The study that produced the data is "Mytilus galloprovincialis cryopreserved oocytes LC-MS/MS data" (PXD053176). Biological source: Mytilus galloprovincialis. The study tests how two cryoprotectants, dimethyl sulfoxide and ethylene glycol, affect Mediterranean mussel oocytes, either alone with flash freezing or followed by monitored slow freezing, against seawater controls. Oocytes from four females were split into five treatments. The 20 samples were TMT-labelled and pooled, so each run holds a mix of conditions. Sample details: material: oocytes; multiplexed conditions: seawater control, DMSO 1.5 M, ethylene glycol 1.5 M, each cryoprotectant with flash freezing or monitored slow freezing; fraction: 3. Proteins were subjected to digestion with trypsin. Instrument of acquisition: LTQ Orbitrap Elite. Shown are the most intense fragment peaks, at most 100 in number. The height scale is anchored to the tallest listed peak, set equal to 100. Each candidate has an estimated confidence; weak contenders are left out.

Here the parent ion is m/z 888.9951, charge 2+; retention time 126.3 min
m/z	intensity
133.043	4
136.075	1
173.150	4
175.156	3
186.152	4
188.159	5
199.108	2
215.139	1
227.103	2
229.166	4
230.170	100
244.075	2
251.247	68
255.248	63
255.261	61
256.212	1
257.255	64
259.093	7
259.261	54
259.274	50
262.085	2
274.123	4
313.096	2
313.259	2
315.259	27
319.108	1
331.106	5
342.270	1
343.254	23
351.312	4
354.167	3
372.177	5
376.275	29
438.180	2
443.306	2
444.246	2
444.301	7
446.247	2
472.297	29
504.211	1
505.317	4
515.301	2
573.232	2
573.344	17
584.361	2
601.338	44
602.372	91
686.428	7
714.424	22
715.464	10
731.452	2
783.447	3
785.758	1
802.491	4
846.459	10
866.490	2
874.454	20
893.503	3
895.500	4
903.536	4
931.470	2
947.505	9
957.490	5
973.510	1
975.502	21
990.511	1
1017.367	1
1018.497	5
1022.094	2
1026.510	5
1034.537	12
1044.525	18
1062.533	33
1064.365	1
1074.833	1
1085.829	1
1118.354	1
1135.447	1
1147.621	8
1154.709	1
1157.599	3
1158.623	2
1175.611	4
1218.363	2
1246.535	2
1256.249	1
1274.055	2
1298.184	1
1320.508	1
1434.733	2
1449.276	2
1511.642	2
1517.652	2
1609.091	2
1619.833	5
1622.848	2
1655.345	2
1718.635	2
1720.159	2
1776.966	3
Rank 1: [+229.1629]-IEELC[+57.0215]TSIPEK[+229.1629], secure, 99%
Molecular formula: C72[13C]8H135N15[15N]2O25S | Calculated mass: 1775.9745 Da | Intensity explained: 53% | Bond coverage: 10 of 10 | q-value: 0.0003 | Stretches of unproven order: none
Peak identities: 230.170 [intact tag] | 602.372 [y3] | 601.338 [b3] | 1062.533 [b7] | 376.275 [y1] | 472.297 [b2] | 315.259 [a1] | 343.254 [b1] | 714.424 [b4] | 975.502 [b6] | 874.454 [b5] | 1044.525 [b7-H2O] | 573.344 [a3] | 1034.537 [a7] | 846.459 [a5] | 947.505 [a6] | 1147.621 [a8] | 444.301 [a2] | 686.428 [a4] | 957.490 [b6-H2O] | 372.177 [int. EEL] | 903.536 [y6] | 1175.611 [b8] | 802.491 [y5] | 133.043 [imm. C(cam)] | 505.317 [y2] | 1157.599 [b8-H2O] | 354.167 [int. EEL-H2O] | 1434.733 [y10] | 584.361 [y3-H2O] | 504.211 [int. ELC[+57.0215]T]